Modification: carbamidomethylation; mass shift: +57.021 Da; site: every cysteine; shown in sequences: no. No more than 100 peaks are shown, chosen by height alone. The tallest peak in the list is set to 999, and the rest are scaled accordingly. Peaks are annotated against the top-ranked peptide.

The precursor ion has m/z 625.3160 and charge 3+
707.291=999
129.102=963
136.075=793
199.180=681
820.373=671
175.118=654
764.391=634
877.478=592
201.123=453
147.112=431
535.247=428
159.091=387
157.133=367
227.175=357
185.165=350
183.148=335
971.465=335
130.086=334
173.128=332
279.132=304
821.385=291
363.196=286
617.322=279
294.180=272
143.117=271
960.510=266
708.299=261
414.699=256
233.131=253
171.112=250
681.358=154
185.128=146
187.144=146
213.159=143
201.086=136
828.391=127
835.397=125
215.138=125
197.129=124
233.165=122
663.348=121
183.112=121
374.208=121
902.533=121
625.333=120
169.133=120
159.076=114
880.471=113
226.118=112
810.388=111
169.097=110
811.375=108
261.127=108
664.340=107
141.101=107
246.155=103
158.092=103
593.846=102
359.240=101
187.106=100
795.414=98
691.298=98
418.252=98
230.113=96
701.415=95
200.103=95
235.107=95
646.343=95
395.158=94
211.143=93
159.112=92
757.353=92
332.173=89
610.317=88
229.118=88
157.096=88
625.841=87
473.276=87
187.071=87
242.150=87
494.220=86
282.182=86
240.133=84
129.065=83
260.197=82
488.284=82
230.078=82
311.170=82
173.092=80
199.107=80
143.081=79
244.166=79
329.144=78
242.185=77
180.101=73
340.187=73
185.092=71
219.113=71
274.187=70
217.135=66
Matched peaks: {"175.12": "y1", "363.20": "y3", "535.25": "y5", "707.29": "y7", "820.37": "y8", "226.12": "b2", "610.32": "b6", "681.36": "b7", "828.39": "b8", "158.09": "y1-NH3", "395.16": "b4-NH3", "494.22": "b5-NH3", "663.35": "b7-H2O", "664.34": "b7-NH3", "764.39": "b8-CH4SO", "810.39": "b8-H2O", "811.38": "b8-NH3", "877.48": "b9-CH4SO", "230.08": "internal GDG", "374.21": "internal M[Oxidation]LL", "708.30": "y7 13C"}
Suggested sequence: QPDAVVAM[Oxidation]LLLGDGDSTR (prob. 99%)
Modified residues: oxidation on M8 | Mass error: +0.6 ppm | Intensity explained: 30% | Bonds covered: 9 of 17 | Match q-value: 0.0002 | Neutral mass: 1872.926 Da

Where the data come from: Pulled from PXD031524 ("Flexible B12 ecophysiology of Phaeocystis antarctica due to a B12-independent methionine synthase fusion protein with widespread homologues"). Species of origin: Phaeocystis antarctica. The study examines how the Antarctic haptophyte Phaeocystis antarctica responds to a matrix of iron and vitamin B12 conditions, testing whether it requires B12. Cultures were analysed by label-free shotgun proteomics with proteogenomics, which detected a B12-independent methionine synthase fusion protein (MetE-fusion). Digested with trypsin. MS instrument: Q Exactive.